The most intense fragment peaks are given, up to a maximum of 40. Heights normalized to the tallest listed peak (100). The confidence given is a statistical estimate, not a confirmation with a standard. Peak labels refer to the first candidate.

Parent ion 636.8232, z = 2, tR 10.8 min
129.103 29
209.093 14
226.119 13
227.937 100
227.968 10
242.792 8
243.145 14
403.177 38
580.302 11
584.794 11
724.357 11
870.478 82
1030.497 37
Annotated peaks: 870.478 is y7; 403.177 is b3; 1030.497 is y8; 129.103 is y1-H2O; 243.145 is b2; 226.119 is b2-NH3; 724.357 is b6-NH3
Putative peptide: NKC[Carbamidomethyl]PLQQQEK [0.60]
Measured neutral mass: 1271.632 Da

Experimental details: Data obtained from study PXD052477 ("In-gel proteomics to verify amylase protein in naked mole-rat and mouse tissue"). Species in the dataset: Mus musculus and Heterocephalus glaber. Conditions of this sample: extract: in-gel tryptic digest. Cleaved with trypsin. The instrument was Orbitrap Exploris 480, and the fragmentation method was HCD.